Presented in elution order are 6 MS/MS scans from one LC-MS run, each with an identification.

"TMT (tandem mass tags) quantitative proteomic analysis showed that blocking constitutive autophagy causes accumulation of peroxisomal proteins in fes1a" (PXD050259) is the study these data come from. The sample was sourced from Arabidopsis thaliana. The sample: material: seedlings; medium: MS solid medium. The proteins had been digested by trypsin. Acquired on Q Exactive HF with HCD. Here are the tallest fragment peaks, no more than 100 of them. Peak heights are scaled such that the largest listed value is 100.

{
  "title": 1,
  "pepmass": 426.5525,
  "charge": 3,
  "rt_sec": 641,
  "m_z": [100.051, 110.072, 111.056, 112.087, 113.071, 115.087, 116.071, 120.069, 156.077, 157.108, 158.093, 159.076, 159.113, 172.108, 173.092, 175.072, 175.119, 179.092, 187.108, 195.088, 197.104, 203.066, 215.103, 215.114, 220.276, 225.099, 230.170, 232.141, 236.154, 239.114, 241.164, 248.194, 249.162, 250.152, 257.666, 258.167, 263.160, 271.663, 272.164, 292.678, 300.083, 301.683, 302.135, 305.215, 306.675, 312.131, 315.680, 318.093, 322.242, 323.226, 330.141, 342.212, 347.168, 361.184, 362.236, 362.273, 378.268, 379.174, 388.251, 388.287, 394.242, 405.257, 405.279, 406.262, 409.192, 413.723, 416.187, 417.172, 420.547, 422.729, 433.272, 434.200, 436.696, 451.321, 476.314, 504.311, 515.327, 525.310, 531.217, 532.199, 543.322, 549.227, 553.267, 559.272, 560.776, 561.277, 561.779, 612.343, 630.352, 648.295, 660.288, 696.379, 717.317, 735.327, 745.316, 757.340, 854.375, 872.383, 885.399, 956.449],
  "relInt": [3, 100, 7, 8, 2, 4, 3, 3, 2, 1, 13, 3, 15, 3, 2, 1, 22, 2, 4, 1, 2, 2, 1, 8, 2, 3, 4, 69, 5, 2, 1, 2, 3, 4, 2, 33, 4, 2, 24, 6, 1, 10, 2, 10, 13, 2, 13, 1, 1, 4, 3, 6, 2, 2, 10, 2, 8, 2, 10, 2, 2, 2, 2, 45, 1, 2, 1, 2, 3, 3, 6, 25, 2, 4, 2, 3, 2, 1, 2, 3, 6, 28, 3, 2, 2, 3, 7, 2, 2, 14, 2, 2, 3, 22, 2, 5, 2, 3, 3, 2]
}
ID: (+304.21)-THSVDSDGR, confident
Calculated monoisotopic mass: 1276.6332 Da | Error: +1.9 ppm | Residues whose order the peaks leave open: none
Assignments: 110.072 H immonium, 112.087 R-NH3 immonium, 157.108 y(1)-H2O, 158.093 y(1)-NH3, 159.113 int(SV-CO), 175.072 int(DS-CO), 175.119 y(1), 187.108 int(SV), 197.104 int(HS-CO), 203.066 int(DS), 215.103 int(VD), 215.114 y(2)-NH3, 225.099 int(HS), 232.141 y(2), 263.160 b(2)-H2O++, 272.164 b(2)++, 300.083 int(DSD-H2O), 302.135 int(SVD), 305.215 tag ion, 306.675 b(3)-H2O++, 315.680 b(3)++, 318.093 int(DSD), 330.141 y(3)-NH3, 347.168 y(3), 378.268 a(1), 406.262 b(1), 413.723 b(5)-H2O++, 416.187 y(4)-H2O, 417.172 y(4)-NH3, 420.547 p-H2O+++, 422.729 b(5)++, 434.200 y(4), 436.696 y(8)++, 515.327 a(2), 525.310 b(2)-H2O, 531.217 y(5)-H2O, 532.199 y(5)-NH3, 543.322 b(2), 549.227 y(5), 612.343 b(3)-H2O, 630.352 b(3), 648.295 y(6), 717.317 y(7)-H2O, 735.327 y(7), 854.375 y(8)-H2O, 872.383 y(8)

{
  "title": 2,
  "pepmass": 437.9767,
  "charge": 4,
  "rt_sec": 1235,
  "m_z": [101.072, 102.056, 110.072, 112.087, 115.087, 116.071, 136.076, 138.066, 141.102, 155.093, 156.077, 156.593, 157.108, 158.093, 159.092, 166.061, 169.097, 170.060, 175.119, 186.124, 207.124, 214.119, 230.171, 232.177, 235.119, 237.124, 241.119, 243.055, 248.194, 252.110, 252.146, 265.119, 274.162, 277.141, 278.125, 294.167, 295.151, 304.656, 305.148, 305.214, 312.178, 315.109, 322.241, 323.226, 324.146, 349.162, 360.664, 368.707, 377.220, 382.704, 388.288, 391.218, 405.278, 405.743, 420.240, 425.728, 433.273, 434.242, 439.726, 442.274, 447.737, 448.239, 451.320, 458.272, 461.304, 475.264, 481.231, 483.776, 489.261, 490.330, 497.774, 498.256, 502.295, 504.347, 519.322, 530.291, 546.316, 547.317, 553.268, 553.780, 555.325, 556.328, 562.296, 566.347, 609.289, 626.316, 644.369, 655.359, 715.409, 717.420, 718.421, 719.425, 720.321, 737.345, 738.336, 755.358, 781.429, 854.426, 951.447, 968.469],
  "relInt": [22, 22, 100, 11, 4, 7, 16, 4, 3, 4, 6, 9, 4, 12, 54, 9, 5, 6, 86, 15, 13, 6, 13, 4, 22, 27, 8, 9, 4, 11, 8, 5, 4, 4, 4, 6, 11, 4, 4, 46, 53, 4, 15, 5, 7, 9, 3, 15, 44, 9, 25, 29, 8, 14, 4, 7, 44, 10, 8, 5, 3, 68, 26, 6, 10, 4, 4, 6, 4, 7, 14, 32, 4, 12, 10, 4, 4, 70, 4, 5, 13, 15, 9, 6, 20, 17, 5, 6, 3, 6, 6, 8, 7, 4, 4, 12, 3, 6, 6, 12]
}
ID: (+304.21)-QNPHNVEQWHR, confident
Calculated monoisotopic mass: 1747.8827 Da | Error: -2.9 ppm | Residues whose order the peaks leave open: none
Assignments: 101.072 Q immonium, 102.056 E immonium, 110.072 H immonium, 112.087 R-NH3 immonium, 156.593 y(2)++, 157.108 y(1)-H2O, 158.093 y(1)-NH3, 159.092 W immonium, 175.119 y(1), 186.124 int(NV-CO), 207.124 int(PH-CO), 214.119 int(NV), 235.119 int(PH), 241.119 y(3)-NH3++, 252.110 int(HN), 294.167 y(2)-H2O, 295.151 y(2)-NH3, 305.148 y(4)-NH3++, 305.214 tag ion, 312.178 y(2), 324.146 int(WH), 349.162 int(NPH), 382.704 b(4)-NH3++, 391.218 b(4)++, 405.278 a(1), 433.273 b(1), 439.726 b(5)-NH3++, 448.239 b(5)++, 481.231 y(3)-NH3, 489.261 b(6)-NH3++, 497.774 b(6)++, 498.256 y(3), 519.322 a(2), 530.291 b(2)-NH3, 547.317 b(2), 553.268 y(8)++, 553.780 b(7)-NH3++, 562.296 b(7)++, 609.289 y(4)-NH3, 626.316 y(4), 644.369 b(3), 737.345 y(5)-H2O, 738.336 y(5)-NH3, 755.358 y(5), 781.429 b(4), 854.426 y(6), 951.447 y(7)-NH3, 968.469 y(7)

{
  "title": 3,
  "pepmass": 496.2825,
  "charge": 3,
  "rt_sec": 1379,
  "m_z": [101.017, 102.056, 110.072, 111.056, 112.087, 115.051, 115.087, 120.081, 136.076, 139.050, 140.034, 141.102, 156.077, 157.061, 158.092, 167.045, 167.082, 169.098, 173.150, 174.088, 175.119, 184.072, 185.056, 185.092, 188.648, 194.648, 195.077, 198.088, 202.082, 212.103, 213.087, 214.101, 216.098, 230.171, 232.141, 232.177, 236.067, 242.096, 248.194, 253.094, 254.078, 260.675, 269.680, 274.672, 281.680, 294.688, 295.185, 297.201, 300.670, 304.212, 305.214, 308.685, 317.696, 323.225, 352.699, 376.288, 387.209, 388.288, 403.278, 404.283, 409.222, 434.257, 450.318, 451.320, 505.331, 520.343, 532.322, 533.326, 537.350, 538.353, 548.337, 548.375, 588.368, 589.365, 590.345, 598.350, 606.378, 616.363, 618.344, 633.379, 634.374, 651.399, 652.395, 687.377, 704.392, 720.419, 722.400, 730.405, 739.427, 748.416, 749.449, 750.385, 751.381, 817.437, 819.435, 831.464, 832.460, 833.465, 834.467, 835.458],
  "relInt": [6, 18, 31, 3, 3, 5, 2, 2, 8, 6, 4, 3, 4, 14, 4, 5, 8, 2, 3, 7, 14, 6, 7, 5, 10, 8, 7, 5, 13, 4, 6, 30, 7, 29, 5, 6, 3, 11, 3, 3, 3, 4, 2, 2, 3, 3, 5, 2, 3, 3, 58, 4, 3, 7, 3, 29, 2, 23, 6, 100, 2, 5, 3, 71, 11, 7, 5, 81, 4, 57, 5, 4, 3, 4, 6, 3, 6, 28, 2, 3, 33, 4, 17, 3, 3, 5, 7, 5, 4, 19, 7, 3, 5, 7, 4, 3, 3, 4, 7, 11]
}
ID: (+304.21)-VETNSNSK(+304.21), confident
Calculated monoisotopic mass: 1485.8284 Da | Error: -1.8 ppm | Residues whose order the peaks leave open: none
Assignments: 102.056 E immonium, 174.088 int(NS-CO), 184.072 int(NS-H2O), 198.088 int(TN-H2O), 202.082 int(NS), 216.098 int(TN), 260.675 y(2)-H2O++, 269.680 y(2)++, 305.214 tag ion, 317.696 y(3)-H2O++, 376.288 a(1), 404.283 b(1), 451.320 y(1), 505.331 a(2), 520.343 y(2)-H2O, 533.326 b(2), 538.353 y(2), 606.378 a(3), 616.363 b(3)-H2O, 634.374 b(3), 652.395 y(3), 720.419 a(4), 722.400 y(4)-NH3, 730.405 b(4)-H2O, 739.427 y(4), 748.416 b(4), 817.437 b(5)-H2O

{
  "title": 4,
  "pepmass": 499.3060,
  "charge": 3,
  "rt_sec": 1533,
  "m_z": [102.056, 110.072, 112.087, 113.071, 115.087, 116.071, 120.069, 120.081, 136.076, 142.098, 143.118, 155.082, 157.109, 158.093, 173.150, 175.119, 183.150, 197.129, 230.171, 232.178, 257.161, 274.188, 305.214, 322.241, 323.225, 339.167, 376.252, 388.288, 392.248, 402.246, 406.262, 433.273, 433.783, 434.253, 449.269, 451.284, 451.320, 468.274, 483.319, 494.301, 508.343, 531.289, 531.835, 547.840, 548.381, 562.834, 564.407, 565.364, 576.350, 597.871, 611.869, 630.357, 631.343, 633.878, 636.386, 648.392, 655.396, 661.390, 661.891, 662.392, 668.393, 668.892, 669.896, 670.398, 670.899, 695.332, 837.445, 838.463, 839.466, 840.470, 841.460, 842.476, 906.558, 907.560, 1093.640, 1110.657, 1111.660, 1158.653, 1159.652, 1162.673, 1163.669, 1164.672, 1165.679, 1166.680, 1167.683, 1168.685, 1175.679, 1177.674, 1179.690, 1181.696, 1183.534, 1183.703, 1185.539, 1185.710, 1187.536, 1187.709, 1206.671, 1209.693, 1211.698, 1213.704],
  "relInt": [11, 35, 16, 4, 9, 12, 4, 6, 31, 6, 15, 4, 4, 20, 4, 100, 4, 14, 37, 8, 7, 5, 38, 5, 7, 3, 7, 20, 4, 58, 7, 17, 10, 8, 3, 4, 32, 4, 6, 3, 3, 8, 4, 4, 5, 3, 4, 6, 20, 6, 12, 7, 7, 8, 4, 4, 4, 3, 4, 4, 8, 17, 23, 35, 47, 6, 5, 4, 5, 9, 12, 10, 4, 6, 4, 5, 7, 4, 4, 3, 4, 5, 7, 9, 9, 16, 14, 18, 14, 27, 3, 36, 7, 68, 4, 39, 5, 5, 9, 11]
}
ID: (+304.21)-EK(+304.21)VEGAVR, confident
Calculated monoisotopic mass: 1494.9015 Da | Error: -3.6 ppm | Residues whose order the peaks leave open: none
Assignments: 102.056 E immonium, 112.087 R-NH3 immonium, 157.109 y(1)-H2O, 158.093 y(1)-NH3, 175.119 y(1), 257.161 y(2)-NH3, 274.188 y(2), 305.214 tag ion, 402.246 y(4), 406.262 a(1), 433.783 b(2)++, 434.253 b(1), 483.319 b(3)++, 531.289 y(5), 531.835 y(7)++, 547.840 b(4)++, 576.350 b(5)++, 611.869 b(6)++, 630.357 y(6)

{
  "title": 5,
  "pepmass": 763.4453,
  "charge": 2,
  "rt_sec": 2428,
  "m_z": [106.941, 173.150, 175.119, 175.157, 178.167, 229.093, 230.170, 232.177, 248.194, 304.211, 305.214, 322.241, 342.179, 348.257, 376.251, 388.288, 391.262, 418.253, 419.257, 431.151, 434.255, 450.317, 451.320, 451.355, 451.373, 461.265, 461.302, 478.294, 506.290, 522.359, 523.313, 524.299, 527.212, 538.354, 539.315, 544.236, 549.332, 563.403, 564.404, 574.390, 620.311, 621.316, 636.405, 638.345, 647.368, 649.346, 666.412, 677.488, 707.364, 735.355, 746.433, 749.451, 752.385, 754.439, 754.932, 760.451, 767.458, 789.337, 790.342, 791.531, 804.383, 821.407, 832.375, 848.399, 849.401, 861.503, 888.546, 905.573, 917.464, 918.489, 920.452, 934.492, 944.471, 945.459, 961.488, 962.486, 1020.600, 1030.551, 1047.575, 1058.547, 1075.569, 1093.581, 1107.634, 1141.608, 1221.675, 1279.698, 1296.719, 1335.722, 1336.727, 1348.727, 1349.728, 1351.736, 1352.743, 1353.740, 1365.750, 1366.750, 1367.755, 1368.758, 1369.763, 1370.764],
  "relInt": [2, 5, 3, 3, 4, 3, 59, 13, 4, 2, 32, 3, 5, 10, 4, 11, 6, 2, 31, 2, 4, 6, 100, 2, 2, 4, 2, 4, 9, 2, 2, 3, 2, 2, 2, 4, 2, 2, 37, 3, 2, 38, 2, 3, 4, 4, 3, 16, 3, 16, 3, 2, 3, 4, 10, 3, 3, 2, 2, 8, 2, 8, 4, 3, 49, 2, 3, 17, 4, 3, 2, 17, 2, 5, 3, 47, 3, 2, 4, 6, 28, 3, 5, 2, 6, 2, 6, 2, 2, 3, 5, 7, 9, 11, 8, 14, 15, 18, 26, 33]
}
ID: (+304.21)-NSDNNLIK(+304.21), confident
Calculated monoisotopic mass: 1524.8757 Da | Error: +0.2 ppm | Residues whose order the peaks leave open: none
Assignments: 229.093 int(NN), 305.214 tag ion, 342.179 int(NNL), 391.262 a(1), 419.257 b(1), 431.151 int(SDNN), 451.320 y(1), 478.294 a(2), 506.290 b(2), 564.404 y(2), 621.316 b(3), 677.488 y(3), 707.364 a(4), 735.355 b(4), 754.439 p-H2O++, 754.932 p-NH3++, 791.531 y(4), 821.407 a(5), 832.375 b(5)-NH3, 849.401 b(5), 888.546 y(5)-NH3, 905.573 y(5), 934.492 a(6), 944.471 b(6)-H2O, 945.459 b(6)-NH3, 962.486 b(6), 1020.600 y(6), 1047.575 a(7), 1058.547 b(7)-NH3, 1075.569 b(7), 1107.634 y(7)

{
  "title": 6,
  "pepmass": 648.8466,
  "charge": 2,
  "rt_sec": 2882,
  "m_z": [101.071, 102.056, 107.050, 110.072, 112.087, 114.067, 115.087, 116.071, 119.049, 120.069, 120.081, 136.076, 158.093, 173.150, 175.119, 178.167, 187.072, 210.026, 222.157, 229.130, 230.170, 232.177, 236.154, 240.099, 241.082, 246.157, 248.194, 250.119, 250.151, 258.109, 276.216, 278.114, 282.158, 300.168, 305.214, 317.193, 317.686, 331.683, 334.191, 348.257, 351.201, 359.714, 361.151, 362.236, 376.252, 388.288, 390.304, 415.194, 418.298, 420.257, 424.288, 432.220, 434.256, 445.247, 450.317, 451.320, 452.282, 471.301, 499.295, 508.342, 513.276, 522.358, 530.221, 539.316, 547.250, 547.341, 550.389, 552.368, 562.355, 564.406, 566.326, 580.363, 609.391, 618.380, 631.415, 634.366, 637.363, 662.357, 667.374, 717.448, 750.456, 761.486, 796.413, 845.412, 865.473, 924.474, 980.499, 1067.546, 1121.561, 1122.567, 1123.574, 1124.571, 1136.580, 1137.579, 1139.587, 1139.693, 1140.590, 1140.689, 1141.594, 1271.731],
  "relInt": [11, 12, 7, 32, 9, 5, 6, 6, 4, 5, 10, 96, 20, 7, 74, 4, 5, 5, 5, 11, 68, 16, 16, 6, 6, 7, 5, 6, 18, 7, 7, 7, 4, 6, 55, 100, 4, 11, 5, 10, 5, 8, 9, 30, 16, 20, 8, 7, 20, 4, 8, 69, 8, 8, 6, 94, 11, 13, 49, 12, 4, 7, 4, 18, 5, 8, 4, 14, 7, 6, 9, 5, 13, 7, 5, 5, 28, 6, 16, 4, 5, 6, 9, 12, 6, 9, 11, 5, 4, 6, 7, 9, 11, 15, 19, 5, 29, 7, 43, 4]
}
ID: (+304.21)-FGGAIDDAAR, confident
Calculated monoisotopic mass: 1295.6795 Da | Error: -0.6 ppm | Residues whose order the peaks leave open: none
Assignments: 112.087 R-NH3 immonium, 120.081 F immonium, 158.093 y(1)-NH3, 175.119 y(1), 229.130 y(2)-NH3, 246.157 y(2), 258.109 int(DAA), 300.168 y(3)-NH3, 305.214 tag ion, 317.193 y(3), 415.194 y(4)-NH3, 424.288 a(1), 432.220 y(4), 452.282 b(1), 530.221 y(5)-NH3, 547.250 y(5), 566.326 b(3), 637.363 b(4), 845.412 y(9), 865.473 b(6), 980.499 b(7), 1122.567 b(9), 1123.574 b(9) iso1, 1124.571 b(9) iso2